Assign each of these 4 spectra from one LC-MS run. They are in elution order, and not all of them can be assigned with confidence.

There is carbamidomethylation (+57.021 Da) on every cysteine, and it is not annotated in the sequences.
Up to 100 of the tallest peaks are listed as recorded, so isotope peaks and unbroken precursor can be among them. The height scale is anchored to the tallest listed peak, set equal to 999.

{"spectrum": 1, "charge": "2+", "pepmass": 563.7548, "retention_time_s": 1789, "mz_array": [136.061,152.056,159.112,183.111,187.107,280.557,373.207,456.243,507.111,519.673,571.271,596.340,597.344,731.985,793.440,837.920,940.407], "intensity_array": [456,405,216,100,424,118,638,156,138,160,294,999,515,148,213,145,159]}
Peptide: VSGTLDT(ph)PEK (confidence 90%)
Modifications: phosphorylation on T7 | Protein match: MKI67 FHA domain-interacting nucleolar phosphoprotein (NIFK, Q9BYG3) | Neutral mass: 1125.495 Da | Order not shown by the fragments: V1-S2, G3-T7, P8-K10
Annotation: 373.207 y3, 187.107 b2, 571.271 y5-H3PO4, 159.112 a2, 940.407 y8, 456.243 y4-H3PO4

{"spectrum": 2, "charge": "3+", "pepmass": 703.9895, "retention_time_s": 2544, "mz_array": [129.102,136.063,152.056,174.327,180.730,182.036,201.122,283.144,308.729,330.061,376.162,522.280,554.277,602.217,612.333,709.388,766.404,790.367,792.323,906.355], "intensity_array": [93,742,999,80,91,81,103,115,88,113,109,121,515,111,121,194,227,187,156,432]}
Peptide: VPASETS(ph)PGPPPM(ox)GPPPPSSK (confidence 65%) or VPAS(ph)ETSPGPPPM(ox)GPPPPSSK (confidence 10%) or VPASET(ph)SPGPPPM(ox)GPPPPSSK (confidence 10%)
Protein match: Steroid receptor RNA activator 1 (SRA1, Q9HD15) | Neutral mass: 2108.947 Da
Annotation under the best match: 554.277 y11²⁺, 906.355 b9, 766.404 y8, 709.388 y7, 612.333 y6, 522.280 y11-CH4SO²⁺, 129.102 y1-H2O

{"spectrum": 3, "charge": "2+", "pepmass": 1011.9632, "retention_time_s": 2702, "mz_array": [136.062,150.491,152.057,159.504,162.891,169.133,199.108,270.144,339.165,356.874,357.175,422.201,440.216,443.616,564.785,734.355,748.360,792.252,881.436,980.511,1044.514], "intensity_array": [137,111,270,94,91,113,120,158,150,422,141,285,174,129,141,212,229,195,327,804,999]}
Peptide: TPASTPVS(ph)GTPQASPM(ox)IER (confidence 40%) or TPASTPVSGT(ph)PQASPM(ox)IER (confidence 30%) or TPAST(ph)PVSGTPQASPM(ox)IER (confidence 15%) or something unlisted (confidence 15%)
Protein match: BAR/IMD domain-containing adapter protein 2-like 1 (BAIAP2L1, Q9UHR4) | Neutral mass: 2021.912 Da
Annotation under the best match: 1044.514 y9, 980.511 y9-CH4SO, 881.436 b10-H3PO4, 748.360 y6, 734.355 y14-H3PO4²⁺, 440.216 b5-H2O, 270.144 b3, 339.165 b4-H2O, 357.175 b4, 199.108 b2

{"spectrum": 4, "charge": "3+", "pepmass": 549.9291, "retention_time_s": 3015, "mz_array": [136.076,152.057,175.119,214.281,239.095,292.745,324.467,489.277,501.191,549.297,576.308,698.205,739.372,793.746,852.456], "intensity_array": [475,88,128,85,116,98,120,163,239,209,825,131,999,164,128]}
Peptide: LS(ph)SATANALYSSNLR (confidence 35%) or LSS(ph)ATANALYSSNLR (confidence 35%) or LSSAT(ph)ANALYSSNLR (confidence 20%)
Protein match: Protein FAM83H (FAM83H, Q6ZRV2) | Neutral mass: 1646.765 Da
Annotation under the best match: 739.372 y6, 576.308 y5, 136.076 imm. Y, 489.277 y4, 175.119 y1, 852.456 y7

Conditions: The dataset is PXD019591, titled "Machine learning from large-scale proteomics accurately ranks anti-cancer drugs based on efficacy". Origin (species): Homo sapiens. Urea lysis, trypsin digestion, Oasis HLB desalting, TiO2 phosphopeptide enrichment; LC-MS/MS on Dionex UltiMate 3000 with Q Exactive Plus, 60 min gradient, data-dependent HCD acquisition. The sample: material: cancer cell line. Proteins were subjected to digestion with trypsin. Which instrument? Q Exactive Plus.